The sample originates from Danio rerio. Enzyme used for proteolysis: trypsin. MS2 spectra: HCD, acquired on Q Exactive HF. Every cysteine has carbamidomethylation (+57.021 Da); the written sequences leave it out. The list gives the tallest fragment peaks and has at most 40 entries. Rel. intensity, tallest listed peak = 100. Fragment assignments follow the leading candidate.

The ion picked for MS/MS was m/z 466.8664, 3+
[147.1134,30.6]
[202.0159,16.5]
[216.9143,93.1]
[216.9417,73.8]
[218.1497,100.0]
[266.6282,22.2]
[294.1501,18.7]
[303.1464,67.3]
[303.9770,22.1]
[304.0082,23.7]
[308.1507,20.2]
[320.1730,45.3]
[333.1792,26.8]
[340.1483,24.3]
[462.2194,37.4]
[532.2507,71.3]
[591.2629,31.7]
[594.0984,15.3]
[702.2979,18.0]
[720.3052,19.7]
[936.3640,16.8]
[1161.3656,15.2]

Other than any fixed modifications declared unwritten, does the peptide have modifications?
Yes. Present: oxidation on M5.

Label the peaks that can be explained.
147.1134: y(1), 218.1497: y(2), 266.6282: b(4)^2, 303.1464: b(2)-NH3, 320.1730: b(2), 333.1792: y(3), 340.1483: b(5)^2, 462.2194: y(4), 532.2507: b(4), 591.2629: y(5), 702.2979: y(6)-H2O, 720.3052: y(6)

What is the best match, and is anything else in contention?
YRPDM(ox)EEEDAK (high)